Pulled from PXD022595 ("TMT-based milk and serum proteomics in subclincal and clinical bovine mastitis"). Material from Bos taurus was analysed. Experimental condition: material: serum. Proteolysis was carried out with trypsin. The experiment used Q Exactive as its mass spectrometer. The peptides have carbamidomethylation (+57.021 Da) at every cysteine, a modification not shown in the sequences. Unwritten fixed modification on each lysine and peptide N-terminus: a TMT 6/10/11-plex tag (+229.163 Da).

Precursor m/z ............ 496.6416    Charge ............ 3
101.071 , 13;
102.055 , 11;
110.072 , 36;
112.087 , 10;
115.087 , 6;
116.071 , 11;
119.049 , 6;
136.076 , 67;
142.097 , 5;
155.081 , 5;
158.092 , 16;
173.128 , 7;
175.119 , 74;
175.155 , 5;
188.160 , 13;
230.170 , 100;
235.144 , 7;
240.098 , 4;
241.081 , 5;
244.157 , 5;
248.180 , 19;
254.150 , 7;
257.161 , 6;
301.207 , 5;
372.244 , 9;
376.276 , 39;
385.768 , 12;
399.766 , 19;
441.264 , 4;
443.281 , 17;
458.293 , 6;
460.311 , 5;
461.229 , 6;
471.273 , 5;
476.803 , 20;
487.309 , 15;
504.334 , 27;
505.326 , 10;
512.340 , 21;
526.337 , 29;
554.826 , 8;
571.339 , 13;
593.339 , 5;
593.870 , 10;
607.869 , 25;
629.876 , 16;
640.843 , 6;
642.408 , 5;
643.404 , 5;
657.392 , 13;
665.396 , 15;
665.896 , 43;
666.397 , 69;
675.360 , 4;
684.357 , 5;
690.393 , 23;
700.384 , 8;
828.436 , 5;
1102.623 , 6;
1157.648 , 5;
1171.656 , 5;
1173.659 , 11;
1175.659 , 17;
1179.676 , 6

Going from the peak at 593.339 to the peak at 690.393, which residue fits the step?
The residue mass of proline (P) is 97.053, which matches the gap of 97.054.

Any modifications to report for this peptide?
No modifications to list.

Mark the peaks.
* 175.119 = y1 +R
* 593.339 = y5
* 690.393 = y6 +P
* 441.264 = b2 +PN
* 399.766 = b3++ +K
* 476.803 = b5++ +PG
* 526.337 = b6++ +V
* 607.869 = b7++ +Y
* 158.092 = y1-NH3
* 257.161 = y2-NH3
* 254.150 = int. PGV
* 512.340 = int. KPG
* 112.087 = R-NH3 immonium
* 136.076 = Y immonium
* 230.170 = whole tag

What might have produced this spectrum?
PNKPGVYVR (high, 99%)

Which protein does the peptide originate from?
Plasminogen (PLG, P06868), residues 789 to 797.

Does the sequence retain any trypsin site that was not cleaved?
None were missed.

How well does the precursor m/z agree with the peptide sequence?
m/z calculated: 496.6415. Resulting error: +0.3 ppm.